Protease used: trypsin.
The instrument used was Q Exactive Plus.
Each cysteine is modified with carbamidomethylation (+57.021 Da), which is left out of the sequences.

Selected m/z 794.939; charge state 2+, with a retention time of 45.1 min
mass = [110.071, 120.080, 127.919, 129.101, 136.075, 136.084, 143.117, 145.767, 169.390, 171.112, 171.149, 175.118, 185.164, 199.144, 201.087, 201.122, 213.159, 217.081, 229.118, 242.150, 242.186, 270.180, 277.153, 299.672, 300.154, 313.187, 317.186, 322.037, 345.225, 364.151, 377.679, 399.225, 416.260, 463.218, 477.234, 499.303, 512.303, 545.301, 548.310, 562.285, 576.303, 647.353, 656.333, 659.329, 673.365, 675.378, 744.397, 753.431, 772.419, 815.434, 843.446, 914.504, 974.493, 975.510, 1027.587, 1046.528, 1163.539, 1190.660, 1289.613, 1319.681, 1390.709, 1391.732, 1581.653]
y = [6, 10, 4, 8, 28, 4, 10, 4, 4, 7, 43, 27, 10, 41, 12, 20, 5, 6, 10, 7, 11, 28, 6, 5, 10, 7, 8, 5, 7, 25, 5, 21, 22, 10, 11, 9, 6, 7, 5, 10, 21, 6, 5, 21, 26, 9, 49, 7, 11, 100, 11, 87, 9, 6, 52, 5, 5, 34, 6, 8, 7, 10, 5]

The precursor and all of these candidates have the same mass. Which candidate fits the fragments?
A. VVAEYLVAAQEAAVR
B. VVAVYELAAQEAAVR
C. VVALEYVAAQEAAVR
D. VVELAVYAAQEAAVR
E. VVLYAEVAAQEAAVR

Selected: A, VVAEYLVAAQEAAVR. b and y ions matched in the spectrum: 17 for A, 11 for B, 14 for C, 10 for D and 11 for E.

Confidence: secure
Peak annotations:
* 175.118 = y1+
* 345.225 = y3+
* 416.260 = y4+
* 545.301 = y5+
* 673.365 = y6+
* 744.397 = y7+
* 815.434 = y8+
* 914.504 = y9+
* 1027.587 = y10+
* 1190.660 = y11+
* 1319.681 = y12+
* 1390.709 = y13+
* 199.144 = b2+
* 270.180 = b3+
* 399.225 = b4+
* 562.285 = b5+
* 675.378 = b6+
* 656.333 = y6-NH3+
* 171.149 = a2+
* 242.186 = a3+
* 143.117 = internal VA-CO
* 171.112 = internal VA
* 185.164 = internal LV-CO
* 201.087 = internal AE
* 213.159 = internal LV
* 242.150 = internal VAA
* 277.153 = internal YL
* 364.151 = internal AEY
* 463.218 = internal VAEY
* 477.234 = internal AEYL
* 136.075 = immonium Y
Probably mixed in: DIADEAMAICPQVR, 2+, precursor 794.88. Ions: b2+ 229.118, b3+ 300.154, y5+ 659.329, y7+ 843.446, y8+ 974.493